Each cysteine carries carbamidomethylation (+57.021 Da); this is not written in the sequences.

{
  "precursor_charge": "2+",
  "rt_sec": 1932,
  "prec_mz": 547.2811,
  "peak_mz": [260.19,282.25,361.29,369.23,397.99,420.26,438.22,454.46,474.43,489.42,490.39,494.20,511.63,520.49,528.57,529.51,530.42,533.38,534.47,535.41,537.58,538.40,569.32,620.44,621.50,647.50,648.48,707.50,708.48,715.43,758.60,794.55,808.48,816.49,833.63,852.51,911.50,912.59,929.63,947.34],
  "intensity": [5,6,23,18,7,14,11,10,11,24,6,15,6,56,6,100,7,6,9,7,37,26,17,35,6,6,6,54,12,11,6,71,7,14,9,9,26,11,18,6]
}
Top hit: EGLSSMQTLK [99%]
Molecular formula: C45H80N12O17S
Mass error: -0.8 ppm
Source protein: Small ribosomal subunit protein uS5 (rpsE, Q6MSP2)
Position in protein: 179-188
Observed mass: 1092.548 Da
Termini: one end was not made by the enzyme
Order taken from the database: E1-G2, L9-K10
Peaks accounted for: 794.55 [y7], 707.50 [y6], 620.44 [y5], 489.42 [y4], 361.29 [y3], 929.63 [b9-18], 369.23 [b4-18], 816.49 [b8-18], 708.48 [y6 isotope], 715.43 [b7-18], 454.46 [y8^2+], 397.99 [y7^2+], 621.50 [y5 isotope], 282.25 [b3-18], 490.39 [y4 isotope], 260.19 [y2]

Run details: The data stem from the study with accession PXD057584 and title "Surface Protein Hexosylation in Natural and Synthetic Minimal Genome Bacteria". Species listed for the study: Mycoplasmoides genitalium G37 and Mycoplasma mycoides subsp. capri str. GM12. Conditions of this sample: strain: JCVI-Syn3A; material: membrane-enriched cell fraction; genotype: synthetic minimal genome; medium: SP4 medium with 3 mg/mL maltose; time: stationary phase; extract: trypsin/Lys-C digest, C18 cleanup. Enzymatic digestion was performed using trypsin. Which instrument? LTQ Orbitrap Velos Pro. Fragment masses are of low resolution, good to about 0.5 m/z.